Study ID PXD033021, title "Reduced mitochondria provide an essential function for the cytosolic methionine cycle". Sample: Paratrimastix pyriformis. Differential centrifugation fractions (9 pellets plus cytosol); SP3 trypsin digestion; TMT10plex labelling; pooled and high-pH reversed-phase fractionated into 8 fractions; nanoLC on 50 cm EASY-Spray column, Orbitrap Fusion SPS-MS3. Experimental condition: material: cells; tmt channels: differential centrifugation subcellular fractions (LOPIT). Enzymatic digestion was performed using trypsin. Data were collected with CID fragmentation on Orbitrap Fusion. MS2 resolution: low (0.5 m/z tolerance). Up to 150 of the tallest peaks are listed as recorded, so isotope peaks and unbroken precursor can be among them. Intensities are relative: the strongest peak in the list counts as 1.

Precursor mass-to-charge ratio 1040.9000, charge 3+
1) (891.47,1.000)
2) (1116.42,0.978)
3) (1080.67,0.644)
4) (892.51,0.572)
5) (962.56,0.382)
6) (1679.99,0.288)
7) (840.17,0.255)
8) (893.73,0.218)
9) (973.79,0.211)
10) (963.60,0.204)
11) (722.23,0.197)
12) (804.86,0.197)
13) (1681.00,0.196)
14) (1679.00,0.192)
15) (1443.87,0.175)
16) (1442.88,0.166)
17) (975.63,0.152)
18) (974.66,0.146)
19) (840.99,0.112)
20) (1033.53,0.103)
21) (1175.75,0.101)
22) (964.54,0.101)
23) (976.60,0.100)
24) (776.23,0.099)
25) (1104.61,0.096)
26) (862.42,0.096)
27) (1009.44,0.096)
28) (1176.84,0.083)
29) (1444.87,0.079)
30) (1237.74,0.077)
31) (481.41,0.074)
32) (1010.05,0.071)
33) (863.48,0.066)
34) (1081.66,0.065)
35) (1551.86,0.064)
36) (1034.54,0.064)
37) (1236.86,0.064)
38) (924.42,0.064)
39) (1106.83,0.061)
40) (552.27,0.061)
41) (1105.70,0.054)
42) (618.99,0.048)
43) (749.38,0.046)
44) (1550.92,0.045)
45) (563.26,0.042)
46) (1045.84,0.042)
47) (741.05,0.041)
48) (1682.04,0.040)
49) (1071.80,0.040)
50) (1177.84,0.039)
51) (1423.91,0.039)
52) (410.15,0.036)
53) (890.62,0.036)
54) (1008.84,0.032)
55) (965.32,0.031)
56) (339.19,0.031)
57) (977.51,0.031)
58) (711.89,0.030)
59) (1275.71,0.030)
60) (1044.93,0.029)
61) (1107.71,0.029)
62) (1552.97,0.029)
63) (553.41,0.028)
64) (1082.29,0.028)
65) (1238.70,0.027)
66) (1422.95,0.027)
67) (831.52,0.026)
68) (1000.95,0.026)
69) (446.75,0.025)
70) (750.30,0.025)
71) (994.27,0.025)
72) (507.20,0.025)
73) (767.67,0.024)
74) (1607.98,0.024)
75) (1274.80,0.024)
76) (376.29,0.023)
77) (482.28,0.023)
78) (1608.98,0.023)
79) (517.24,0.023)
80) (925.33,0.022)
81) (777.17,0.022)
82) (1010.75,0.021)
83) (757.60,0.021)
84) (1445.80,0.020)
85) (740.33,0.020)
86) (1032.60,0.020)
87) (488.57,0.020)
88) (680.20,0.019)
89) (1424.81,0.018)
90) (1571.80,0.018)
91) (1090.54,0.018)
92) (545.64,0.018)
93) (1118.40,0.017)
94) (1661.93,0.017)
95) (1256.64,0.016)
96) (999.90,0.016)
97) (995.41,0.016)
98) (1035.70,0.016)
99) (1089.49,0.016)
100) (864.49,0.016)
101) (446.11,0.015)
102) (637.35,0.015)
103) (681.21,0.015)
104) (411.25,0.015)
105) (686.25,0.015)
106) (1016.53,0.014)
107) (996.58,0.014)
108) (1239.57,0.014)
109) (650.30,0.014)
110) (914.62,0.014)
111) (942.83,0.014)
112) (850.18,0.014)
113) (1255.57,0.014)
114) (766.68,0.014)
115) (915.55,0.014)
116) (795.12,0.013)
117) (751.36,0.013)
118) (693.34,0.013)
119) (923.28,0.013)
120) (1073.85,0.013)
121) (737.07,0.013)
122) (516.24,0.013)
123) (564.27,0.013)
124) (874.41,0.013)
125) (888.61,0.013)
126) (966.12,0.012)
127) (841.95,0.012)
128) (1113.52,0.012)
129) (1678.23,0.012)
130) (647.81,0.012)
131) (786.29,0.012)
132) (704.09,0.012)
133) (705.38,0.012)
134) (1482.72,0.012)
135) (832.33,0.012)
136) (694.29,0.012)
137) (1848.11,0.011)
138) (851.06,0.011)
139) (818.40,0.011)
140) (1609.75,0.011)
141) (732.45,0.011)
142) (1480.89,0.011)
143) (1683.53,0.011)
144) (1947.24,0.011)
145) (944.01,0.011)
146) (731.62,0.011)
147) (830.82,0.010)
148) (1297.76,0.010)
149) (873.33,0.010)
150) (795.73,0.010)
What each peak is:
ion	m/z
y1	376.29
y2	507.20
y6	891.47
y7	962.56
y8	1033.53
y9	1104.61
y10	1175.75
y11	1274.80
y13	1442.88
y13^2	722.23
y14^2	757.60
b3	563.26
b5	749.38
b6	862.42
b7	975.63
b10	1236.86
b12	1422.95
b14	1550.92
b14^2	776.23
b15	1607.98
b15^2	804.86
b16	1679.00
b16^2	840.17
b19^2	973.79
b20^2	1009.44
b11-H2O	1275.71
b3 isotope	564.27
b5 isotope	750.30
b6 isotope	863.48
y6 isotope	892.51
y7 isotope	963.60
b7 isotope	976.60
y8 isotope	1034.54
y9 isotope	1105.70
y10 isotope	1176.84
y13 isotope	1443.87
b15 isotope	1608.98
Sequence: (tmt)-SFVSVILGGFGEGAGAPAVAAAAPTGEMK(tmt) (prob. 99%)
Intensity explained: 50%
Cleavages seen: 17 of 28
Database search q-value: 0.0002
Measured neutral mass: 3119.678 Da